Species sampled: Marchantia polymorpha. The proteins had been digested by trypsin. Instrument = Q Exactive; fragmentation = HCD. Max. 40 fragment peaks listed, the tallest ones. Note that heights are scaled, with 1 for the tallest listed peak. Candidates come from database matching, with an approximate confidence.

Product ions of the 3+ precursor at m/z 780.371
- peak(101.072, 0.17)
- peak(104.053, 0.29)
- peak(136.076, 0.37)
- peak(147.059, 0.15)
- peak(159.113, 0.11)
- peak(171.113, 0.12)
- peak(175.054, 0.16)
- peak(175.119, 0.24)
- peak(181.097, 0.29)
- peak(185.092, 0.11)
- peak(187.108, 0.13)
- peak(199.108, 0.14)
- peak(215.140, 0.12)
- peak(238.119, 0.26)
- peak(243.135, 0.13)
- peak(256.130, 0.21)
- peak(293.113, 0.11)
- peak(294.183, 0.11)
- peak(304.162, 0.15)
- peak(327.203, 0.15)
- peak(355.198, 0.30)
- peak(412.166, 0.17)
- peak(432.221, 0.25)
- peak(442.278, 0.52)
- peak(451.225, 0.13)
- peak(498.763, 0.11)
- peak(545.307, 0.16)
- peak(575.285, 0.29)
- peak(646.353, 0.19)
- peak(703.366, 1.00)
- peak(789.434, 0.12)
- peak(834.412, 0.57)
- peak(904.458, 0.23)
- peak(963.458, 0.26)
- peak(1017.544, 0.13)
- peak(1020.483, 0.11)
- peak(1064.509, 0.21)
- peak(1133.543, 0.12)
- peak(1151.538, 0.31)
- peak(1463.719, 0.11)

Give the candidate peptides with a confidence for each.
(+43.01)-MPSAVGYQPTLSTEMGTLQER (confidence 85%)

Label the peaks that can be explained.
101.07 imm(Q), 104.05 imm(M), 136.08 imm(Y), 147.06 a1, 171.11 internal AV, 175.05 b1, 175.12 y1, 181.10 internal PT-H2O, 185.09 internal PS, 199.11 internal PT, 215.14 internal TL, 238.12 internal PSA-H2O, 256.13 internal PSA, 304.16 y2, 355.20 internal PSAV, 412.17 b4-H2O, 432.22 y3, 545.31 y4, 575.29 internal PSAVGY, 646.35 y5, 834.41 y7, 963.46 y8, 1064.51 y9, 1151.54 y10